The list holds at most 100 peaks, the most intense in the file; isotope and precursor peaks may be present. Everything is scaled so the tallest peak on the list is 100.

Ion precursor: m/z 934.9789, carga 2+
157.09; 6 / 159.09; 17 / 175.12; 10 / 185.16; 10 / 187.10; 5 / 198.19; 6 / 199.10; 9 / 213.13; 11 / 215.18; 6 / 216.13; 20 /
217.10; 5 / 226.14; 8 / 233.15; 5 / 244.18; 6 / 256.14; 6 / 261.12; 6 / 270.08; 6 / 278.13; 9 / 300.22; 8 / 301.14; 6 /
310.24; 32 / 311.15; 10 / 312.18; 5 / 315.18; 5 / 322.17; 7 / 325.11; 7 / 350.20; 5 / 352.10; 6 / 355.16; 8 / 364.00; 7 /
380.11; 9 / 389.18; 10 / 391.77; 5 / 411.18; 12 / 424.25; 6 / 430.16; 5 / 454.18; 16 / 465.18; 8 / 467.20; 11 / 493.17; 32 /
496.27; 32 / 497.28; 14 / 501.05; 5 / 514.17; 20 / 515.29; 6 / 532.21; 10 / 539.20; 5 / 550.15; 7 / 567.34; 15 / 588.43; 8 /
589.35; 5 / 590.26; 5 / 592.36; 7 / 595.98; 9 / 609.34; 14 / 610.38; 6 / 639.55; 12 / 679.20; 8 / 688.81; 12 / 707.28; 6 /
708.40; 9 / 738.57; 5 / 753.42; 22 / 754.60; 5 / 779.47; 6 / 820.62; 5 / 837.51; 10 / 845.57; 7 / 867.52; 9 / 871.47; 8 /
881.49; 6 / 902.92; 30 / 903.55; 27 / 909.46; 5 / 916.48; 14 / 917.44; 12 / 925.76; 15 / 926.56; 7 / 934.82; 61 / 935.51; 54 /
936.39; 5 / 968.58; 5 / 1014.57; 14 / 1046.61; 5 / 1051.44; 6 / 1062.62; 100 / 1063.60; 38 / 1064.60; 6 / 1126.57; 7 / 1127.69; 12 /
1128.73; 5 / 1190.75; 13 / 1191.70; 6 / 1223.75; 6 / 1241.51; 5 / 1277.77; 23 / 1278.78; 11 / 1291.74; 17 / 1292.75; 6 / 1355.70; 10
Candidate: LVC(triox)EVSKPGAEVIWYK, fairly high
Molecular formula: C85H133N19O26S
Cleavages seen: 11 of 15
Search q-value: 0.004
Residues the ladder does not order: L1-V2, P8-A10, Y15-K16
Peak annotations: 310.24 = y2, 496.27 = y3, 609.34 = y4, 708.40 = y5, 837.51 = y6, 1062.62 = y9, 1190.75 = y10, 595.98 = y10++, 1277.77 = y11, 639.55 = y11++, 753.42 = y13++, 213.13 = b2, 493.17 = b4, 1014.57 = b10-H2O, 1355.70 = b13-H2O, 185.16 = a2, 465.18 = a4, 779.47 = a7, 159.09 = W immonium, 497.28 = y3 13C, 610.38 = y4 13C, 1063.60 = y9 13C, 1191.70 = y10 13C, 1278.78 = y11 13C

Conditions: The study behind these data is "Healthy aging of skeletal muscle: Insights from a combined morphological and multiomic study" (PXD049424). Organism(s): Homo sapiens. Conditions of this sample: material: skeletal muscle biopsy; clinical group: healthy (no neuromuscular disorder); extract: whole tissue protein lysate, tryptic digest. Cleaved with trypsin. The instrument in this experiment was Orbitrap Fusion Lumos; ions were fragmented by HCD. Expect fragment mass errors of up to 0.5 m/z.